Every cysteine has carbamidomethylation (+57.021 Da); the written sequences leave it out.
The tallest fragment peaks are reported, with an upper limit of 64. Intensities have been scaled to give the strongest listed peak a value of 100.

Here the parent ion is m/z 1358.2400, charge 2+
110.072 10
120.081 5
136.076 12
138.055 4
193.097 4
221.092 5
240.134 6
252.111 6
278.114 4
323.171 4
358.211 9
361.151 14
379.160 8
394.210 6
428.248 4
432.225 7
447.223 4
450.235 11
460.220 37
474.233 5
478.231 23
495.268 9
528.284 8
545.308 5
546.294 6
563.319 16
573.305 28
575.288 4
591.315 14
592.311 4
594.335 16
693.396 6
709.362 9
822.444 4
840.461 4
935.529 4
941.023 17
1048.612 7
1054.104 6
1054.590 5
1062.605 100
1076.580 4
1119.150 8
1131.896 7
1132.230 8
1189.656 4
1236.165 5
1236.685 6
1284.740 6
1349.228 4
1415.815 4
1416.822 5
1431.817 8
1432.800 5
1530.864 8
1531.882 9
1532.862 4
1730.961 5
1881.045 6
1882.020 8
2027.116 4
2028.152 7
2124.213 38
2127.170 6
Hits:
* GYGTVIPPQASLVFHVLLIDVHNPK isolated at M+1 (strong, 90%)
Modifications: none
Theoretical neutral mass: 2713.4956 Da
Precursor neutral mass: 2714.465 Da (M+1 peak)
Matched peaks:
y19++	1062.605
y19+	2124.213
b5-H2O+	460.220
b6-H2O+	573.305
b5+	478.231
y5+	594.335
a6+	563.319
b4-H2O+	361.151
b6+	591.315
imm. Y	136.076
a5+	450.235
imm. H	110.072
y4+	495.268
y6+	709.362
y3+	358.211
y20++	1119.150
y13+	1530.864
y12+	1431.817
b4+	379.160
y9+	1048.612
y19-NH3++	1054.104
internal HN	252.111
y11+	1284.740
internal PPQA	394.210
b23++	1236.165
b2+	221.092
imm. F	120.081
y15+	1730.961
y18+	2027.116
precursor-NH3++	1349.228
internal PPQ	323.171
a2+	193.097
b3+	278.114
y7+	822.444
y8+	935.529

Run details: The material is from Homo sapiens. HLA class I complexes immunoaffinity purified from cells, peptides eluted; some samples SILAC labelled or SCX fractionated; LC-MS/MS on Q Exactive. Sample conditions: material: cells; extract: HLA class I bound peptides (immunoprecipitation); fraction: SCX fraction 3. How were the ions fragmented? By HCD.